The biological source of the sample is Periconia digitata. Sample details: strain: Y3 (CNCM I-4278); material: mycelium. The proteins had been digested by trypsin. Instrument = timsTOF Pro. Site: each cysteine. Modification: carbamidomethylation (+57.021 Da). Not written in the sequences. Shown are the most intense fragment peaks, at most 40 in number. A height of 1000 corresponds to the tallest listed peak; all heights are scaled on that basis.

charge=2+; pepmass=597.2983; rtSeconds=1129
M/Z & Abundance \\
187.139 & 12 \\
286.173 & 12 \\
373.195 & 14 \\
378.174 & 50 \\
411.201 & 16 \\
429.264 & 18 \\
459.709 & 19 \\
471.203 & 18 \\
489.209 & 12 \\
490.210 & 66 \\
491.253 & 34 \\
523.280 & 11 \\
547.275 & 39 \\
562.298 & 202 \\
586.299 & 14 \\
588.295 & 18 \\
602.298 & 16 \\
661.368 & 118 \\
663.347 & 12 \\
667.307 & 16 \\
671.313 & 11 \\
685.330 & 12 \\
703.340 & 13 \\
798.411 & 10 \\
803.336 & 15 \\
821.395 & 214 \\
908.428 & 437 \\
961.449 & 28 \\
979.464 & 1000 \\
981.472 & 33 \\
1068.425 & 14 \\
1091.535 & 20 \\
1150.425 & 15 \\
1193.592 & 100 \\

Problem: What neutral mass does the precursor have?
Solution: 1192.582 Da; that is (m/z − 1.00728) times 2.

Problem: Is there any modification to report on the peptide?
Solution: No modification to report.

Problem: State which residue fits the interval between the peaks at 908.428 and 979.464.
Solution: For a gap of 71.036, the match is alanine (A), with residue mass 71.037.

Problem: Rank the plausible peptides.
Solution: TIASCVAICAK
Confidence: 0.99
Lower-ranked matches: none close

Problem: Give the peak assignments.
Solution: 286.173: b3, 378.174: y3, 411.201: y7(2+), 562.298: y5, 588.295: p-H2O(2+), 661.368: y6, 685.330: b7-H2O, 703.340: b7, 798.411: b8-H2O, 821.395: y7, 908.428: y8, 961.449: y9-H2O, 979.464: y9, 1193.592: p

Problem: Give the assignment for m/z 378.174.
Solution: Ion y3 is the peak at m/z 378.174: the last 3 residues (CAK), charge 1+.

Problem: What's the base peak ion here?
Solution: The peak at m/z 979.464 is y9: the last 9 residues (ASCVAICAK), charge 1+.

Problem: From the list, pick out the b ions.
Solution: b3 and b7.